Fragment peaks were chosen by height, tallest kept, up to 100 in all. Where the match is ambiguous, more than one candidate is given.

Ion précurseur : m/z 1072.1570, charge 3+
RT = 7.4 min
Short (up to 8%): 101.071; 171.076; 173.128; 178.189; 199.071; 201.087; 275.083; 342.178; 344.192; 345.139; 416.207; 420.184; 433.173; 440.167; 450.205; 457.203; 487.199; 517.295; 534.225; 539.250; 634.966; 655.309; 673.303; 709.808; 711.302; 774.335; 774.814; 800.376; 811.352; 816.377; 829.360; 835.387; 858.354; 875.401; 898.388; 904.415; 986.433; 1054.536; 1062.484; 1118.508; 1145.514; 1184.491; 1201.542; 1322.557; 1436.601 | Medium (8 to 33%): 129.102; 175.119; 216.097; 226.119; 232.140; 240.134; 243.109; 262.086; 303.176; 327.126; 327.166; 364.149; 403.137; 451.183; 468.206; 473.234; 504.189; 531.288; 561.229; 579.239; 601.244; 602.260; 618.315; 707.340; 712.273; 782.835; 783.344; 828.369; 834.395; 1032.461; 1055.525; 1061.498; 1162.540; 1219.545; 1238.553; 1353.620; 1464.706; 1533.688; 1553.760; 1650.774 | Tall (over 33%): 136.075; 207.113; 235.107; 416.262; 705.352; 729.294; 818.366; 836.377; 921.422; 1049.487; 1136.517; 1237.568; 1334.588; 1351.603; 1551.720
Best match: YAESQKEPQTC(cam)NQVSLNTSQSESSDLAGR
Confidence in the match: 0.99
Elemental formula: C129H208N40O54S
Calculated mass: 3213.4480 Da
Cleavages seen: 26 of 28
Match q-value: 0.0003
Measured neutral mass: 3213.449 Da
Ion assignments: {"101.071": "imm. Q", "136.075": "imm. Y", "175.119": "y1", "201.087": "int(AE)", "207.113": "a2", "216.097": "int(SQ)", "226.119": "int(PQ)", "232.140": "y2", "235.107": "b2", "243.109": "int(NQ)", "262.086": "int(TC(cam))", "275.083": "int(C(cam)N)", "303.176": "y3", "327.166": "int(PQT)", "342.178": "int(NQV)", "344.192": "int(SQK)", "345.139": "int(ESQ)", "364.149": "b3", "403.137": "int(C(cam)NQ)", "416.262": "y4", "433.173": "b4-H2O", "451.183": "b4", "473.234": "int(ESQK)", "487.199": "int(PQTC(cam))", "504.189": "int(QTC(cam)N)", "531.288": "y5", "561.229": "b5-H2O", "579.239": "b5", "618.315": "y6", "705.352": "y7", "707.340": "b6", "709.808": "b12-H2O²⁺", "729.294": "int(PQTC(cam)NQ)", "774.335": "b13-NH3²⁺", "782.835": "b13²⁺", "783.344": "b13²⁺ M+1", "816.377": "y8-H2O", "818.366": "b7-H2O", "834.395": "y8", "836.377": "b7", "921.422": "y9", "1032.461": "y10-NH3", "1049.487": "y10", "1061.498": "b9", "1118.508": "y11-H2O", "1136.517": "y11", "1145.514": "b10-NH3", "1162.540": "b10", "1219.545": "y12-H2O", "1237.568": "y12", "1322.557": "b11", "1334.588": "y13-NH3", "1351.603": "y13", "1436.601": "b12", "1464.706": "y14", "1533.688": "y15-H2O", "1551.720": "y15", "1650.774": "y16"}

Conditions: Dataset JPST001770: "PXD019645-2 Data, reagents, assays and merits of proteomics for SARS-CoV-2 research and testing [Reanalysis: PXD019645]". Protease: trypsin. Note that the instrument was Orbitrap Fusion Lumos.